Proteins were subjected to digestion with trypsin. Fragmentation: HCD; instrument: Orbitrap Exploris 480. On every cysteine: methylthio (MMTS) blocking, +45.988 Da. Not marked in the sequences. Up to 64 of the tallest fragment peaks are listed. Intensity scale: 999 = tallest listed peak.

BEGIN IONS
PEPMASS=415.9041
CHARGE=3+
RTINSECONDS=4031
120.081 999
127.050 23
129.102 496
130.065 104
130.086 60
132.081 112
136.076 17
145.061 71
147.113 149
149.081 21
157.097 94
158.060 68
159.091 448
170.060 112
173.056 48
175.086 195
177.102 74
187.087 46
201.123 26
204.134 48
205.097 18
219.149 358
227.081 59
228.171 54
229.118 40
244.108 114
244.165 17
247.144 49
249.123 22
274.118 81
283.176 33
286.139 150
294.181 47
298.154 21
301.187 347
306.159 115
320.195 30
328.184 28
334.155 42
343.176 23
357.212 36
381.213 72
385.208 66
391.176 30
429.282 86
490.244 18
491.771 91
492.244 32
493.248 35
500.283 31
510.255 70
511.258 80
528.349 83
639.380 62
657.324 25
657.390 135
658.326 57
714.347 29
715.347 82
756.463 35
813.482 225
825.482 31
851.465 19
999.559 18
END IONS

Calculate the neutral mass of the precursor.
The neutral mass is 1244.690 Da, from (m/z − 1.00728) × 3.

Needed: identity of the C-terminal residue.
Lysine (K).

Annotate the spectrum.
Imm-F at 120.081; y1-18 at 129.102; y1-17 at 130.086; y1 at 147.113; internal-GV at 157.097; Imm-W at 159.091; internal-VE-28 at 201.123; y2 at 204.134; a2 at 219.149; internal-VK at 228.171; internal-VE at 229.118; internal-WG at 244.108; b2 at 247.144; y3-18 at 283.176; internal-GVE at 286.139; y3 at 301.187; internal-FW-28 at 306.159; y6-18^2+ at 320.195; internal-VEV at 328.184; internal-FW at 334.155; internal-WGV at 343.176; internal-EVK at 357.212; internal-GVEV at 385.208; internal-FWG at 391.176; y4 at 429.282; b4 at 490.244; y9-17^2+ at 491.771; y9^2+ at 500.283; y5 at 528.349; y6-18 at 639.380; y6 at 657.390; y7 at 756.463; y8 at 813.482; y9 at 999.559

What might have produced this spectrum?
VFWGVEVKPGK [0.99]

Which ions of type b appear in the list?
b2 and b4.